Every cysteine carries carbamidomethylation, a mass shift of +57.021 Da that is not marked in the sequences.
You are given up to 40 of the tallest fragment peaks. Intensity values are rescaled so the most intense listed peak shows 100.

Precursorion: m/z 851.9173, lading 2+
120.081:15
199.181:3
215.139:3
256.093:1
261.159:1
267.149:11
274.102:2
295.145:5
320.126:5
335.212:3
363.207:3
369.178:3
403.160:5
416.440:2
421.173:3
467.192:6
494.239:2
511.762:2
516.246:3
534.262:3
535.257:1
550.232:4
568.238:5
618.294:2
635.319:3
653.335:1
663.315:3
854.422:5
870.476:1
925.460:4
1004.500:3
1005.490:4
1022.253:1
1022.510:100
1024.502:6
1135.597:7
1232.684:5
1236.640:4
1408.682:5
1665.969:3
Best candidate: FFGDTIPAGGFVSMTR (0.90)
PTMs: none
Chemical formula: C78H115N19O22S
Calculated mass: 1701.8185 Da
Precursor mass error: +0.9 ppm
Explained intensity: 80%
Order not shown by the fragments: G3-D4, G9-V12, S13-R16
Peak identities: 120.081 = immonium F; 215.139 = int TI; 256.093 = int GDT-H2O; 267.149 = a2; 274.102 = int GDT; 295.145 = b2; 320.126 = int FGD; 421.173 = int FGDT; 467.192 = b4; 494.239 = y4; 511.762 = y10++; 550.232 = b5-H2O; 568.238 = b5; 663.315 = b6-H2O; 854.422 = y8; 925.460 = y9; 1004.500 = y10-H2O; 1005.490 = y10-NH3; 1022.510 = y10; 1135.597 = y11; 1236.640 = y12; 1408.682 = y14

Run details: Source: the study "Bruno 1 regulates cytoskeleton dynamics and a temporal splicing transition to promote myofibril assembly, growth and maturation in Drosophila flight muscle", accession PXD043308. Species: Drosophila melanogaster. Conditions of this sample: material: flight muscle. The protease here was trypsin. Tandem mass spectra were obtained on Q Exactive HF by means of HCD fragmentation.